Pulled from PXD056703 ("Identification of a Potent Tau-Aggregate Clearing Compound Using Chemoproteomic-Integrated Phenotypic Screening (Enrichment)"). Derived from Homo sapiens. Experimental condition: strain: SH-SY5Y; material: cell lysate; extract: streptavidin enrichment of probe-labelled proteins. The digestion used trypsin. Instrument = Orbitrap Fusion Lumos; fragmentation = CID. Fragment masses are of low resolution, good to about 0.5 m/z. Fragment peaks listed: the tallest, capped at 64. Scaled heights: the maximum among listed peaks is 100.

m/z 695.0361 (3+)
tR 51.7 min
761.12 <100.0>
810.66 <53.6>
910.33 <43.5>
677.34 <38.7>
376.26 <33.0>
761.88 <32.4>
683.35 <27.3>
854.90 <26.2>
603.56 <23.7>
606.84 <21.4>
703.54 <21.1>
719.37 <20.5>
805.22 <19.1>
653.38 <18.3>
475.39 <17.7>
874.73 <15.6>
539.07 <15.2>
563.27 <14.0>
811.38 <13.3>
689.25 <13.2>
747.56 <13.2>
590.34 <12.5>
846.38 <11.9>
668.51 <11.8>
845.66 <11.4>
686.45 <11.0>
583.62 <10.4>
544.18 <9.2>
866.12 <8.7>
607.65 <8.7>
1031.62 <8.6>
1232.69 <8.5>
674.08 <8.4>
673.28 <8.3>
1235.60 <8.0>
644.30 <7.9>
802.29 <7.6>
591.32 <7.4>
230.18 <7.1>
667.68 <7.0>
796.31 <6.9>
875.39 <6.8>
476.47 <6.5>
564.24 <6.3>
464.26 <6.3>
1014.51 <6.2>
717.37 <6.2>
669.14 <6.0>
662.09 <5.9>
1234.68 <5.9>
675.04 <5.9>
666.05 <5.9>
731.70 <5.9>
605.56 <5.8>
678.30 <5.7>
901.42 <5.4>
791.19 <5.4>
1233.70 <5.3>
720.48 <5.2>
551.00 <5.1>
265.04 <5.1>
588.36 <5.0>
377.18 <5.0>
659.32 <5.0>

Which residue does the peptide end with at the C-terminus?
Lysine, K.

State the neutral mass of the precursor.
The value is 2082.086 Da, the product of (m/z − 1.00728) and 3.

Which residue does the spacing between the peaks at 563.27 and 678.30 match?
For a gap of 115.03, the match is aspartate (D), with residue mass 115.03.

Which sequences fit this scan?
YTAQVDAEEK[TMT6plex]EDVK[TMT6plex]
How sure: very high, 99%

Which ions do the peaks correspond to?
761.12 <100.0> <y9(2+)>
810.66 <53.6> <y10(2+)>
910.33 <43.5> <y12(2+)>
677.34 <38.7> <?>
376.26 <33.0> <y1>
761.88 <32.4> <?>
683.35 <27.3> <b10(2+)>
854.90 <26.2> <b13(2+)>
603.56 <23.7> <y6(2+)>
606.84 <21.4> <?>
703.54 <21.1> <y8(2+)>
719.37 <20.5> <y4>
805.22 <19.1> <b12(2+)>
653.38 <18.3> <?>
475.39 <17.7> <y2>
874.73 <15.6> <y11(2+)>
539.07 <15.2> <y5(2+)>
563.27 <14.0> <b5>
811.38 <13.3> <?>
689.25 <13.2> <p-H2O(3+)>
747.56 <13.2> <b11(2+)>
590.34 <12.5> <y3>
846.38 <11.9> <?>
668.51 <11.8> <?>
845.66 <11.4> <?>
686.45 <11.0> <?>
583.62 <10.4> <y11(3+)>
544.18 <9.2> <?>
866.12 <8.7> <?>
607.65 <8.7> <?>
1031.62 <8.6> <?>
1232.69 <8.5> <?>
674.08 <8.4> <?>
673.28 <8.3> <?>
1235.60 <8.0> <?>
644.30 <7.9> <?>
802.29 <7.6> <?>
591.32 <7.4> <?>
230.18 <7.1> <?>
667.68 <7.0> <?>
796.31 <6.9> <?>
875.39 <6.8> <?>
476.47 <6.5> <y2 13C>
564.24 <6.3> <b5 13C>
464.26 <6.3> <b4>
1014.51 <6.2> <?>
717.37 <6.2> <?>
669.14 <6.0> <?>
662.09 <5.9> <?>
1234.68 <5.9> <?>
675.04 <5.9> <?>
666.05 <5.9> <?>
731.70 <5.9> <?>
605.56 <5.8> <?>
678.30 <5.7> <b6>
901.42 <5.4> <?>
791.19 <5.4> <?>
1233.70 <5.3> <?>
720.48 <5.2> <y4 13C>
551.00 <5.1> <?>
265.04 <5.1> <b2>
588.36 <5.0> <?>
377.18 <5.0> <y1 13C>
659.32 <5.0> <?>

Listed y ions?
y1, y2, y3, y4, y5, y6, y8, y9, y10, y11 and y12.

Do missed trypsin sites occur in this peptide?
Uncut after K10; total 1.

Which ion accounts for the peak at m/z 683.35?
At m/z 683.35: b10(2+), corresponding to the first 10 residues (YTAQVDAEEK), charge 2+.